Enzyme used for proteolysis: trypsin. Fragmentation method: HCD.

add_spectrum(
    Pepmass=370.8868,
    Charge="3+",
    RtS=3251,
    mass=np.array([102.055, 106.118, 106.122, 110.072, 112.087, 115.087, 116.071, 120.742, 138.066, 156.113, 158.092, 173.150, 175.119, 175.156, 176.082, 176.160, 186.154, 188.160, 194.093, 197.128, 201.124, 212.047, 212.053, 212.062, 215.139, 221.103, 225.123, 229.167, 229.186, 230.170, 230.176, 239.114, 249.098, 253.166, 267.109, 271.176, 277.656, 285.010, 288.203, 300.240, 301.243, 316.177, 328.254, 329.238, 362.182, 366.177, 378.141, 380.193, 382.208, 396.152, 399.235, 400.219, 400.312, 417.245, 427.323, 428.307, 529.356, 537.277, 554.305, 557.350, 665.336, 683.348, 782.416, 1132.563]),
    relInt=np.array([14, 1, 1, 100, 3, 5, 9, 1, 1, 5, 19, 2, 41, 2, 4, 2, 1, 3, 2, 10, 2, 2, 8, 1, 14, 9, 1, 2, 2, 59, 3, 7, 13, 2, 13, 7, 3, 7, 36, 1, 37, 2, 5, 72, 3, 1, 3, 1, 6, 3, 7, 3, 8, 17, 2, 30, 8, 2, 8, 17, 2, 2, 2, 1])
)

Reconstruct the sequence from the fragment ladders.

The precursor is at m/z 370.8868, its charge is 3+, and its neutral mass is 1109.639 Da.

y-ion series, C-terminus onward, starting at 19.018 (water plus a proton):
y1 175.119: +156.101 = R
y2 288.203: +113.084 = L/I
y3 417.245: +129.042 = E
y4 554.305: +137.060 = H
y5 683.348: +129.043 = E
y6 782.416: +99.068 = V
MH+ - last y ion: 328.23 = V with the terminal +229.16

b-ion ladder, read starting at the N-terminus, from a single proton (1.007):
b1 329.238: +328.231 = V with the terminal +229.16
b2 428.307: +99.069 = V
b3 557.350: +129.043 = E

Sequence matched: (tmt)-VVEHEIR (theoretical mass 1109.640 Da). The steps do not tell L from I, so the letters chosen there are not shown by the ladders.

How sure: confident
Identified fragments:
| m/z | ion |
|---|---|
| 175.119 | y1 |
| 288.203 | y2 |
| 417.245 | y3 |
| 554.305 | y4 |
| 277.656 | y4++ |
| 683.348 | y5 |
| 782.416 | y6 |
| 329.238 | b1 |
| 428.307 | b2 |
| 557.350 | b3 |
| 158.092 | y1-NH3 |
| 271.176 | y2-NH3 |
| 399.235 | y3-H2O |
| 400.219 | y3-NH3 |
| 537.277 | y4-NH3 |
| 665.336 | y5-H2O |
| 301.243 | a1 |
| 400.312 | a2 |
| 529.356 | a3 |
| 239.114 | int. EH-CO |
| 249.098 | int. EH-H2O |
| 267.109 | int. EH |
| 362.182 | int. HEI-H2O |
| 366.177 | int. VEH |
| 378.141 | int. EHE-H2O |
| 380.193 | int. HEI |
| 396.152 | int. EHE |
| 102.055 | imm. E |
| 110.072 | imm. H |
| 112.087 | imm. R-NH3 |
| 230.170 | tag ion |